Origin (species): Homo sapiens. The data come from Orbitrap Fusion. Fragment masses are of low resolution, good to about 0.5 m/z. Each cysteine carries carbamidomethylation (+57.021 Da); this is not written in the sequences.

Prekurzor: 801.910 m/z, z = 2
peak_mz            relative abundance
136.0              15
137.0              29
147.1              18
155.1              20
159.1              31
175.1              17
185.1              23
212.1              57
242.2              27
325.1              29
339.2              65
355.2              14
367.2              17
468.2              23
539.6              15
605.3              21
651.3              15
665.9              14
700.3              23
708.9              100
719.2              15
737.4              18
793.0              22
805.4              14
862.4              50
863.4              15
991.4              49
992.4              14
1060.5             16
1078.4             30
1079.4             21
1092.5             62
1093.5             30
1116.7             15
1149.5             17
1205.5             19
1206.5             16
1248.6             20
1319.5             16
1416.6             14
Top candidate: SVPNLTEGSLHEPGR(+10.01) (prob. 0.99)
Theoretical neutral mass: 1601.8037 Da; Source protein: Ankyrin repeat domain-containing protein 27 (ANKRD27, Q96NW4); Residues: 962-976
Fragment ions: a2+ (159.1); y1+ (185.1); y2+ (242.2); y3+ (339.2); y4+ (468.2); y5+ (605.3); y12-H2O++ (651.3); y6-H2O+ (700.3); y13++ (708.9); precursor-H2O++ (793.0); y7+ (805.4); y8+ (862.4); y8+ iso1 (863.4); y9+ (991.4); y9+ iso1 (992.4); y10+ (1092.5); y10+ iso1 (1093.5); y11+ (1205.5); y11+ iso1 (1206.5); y12+ (1319.5); y13+ (1416.6)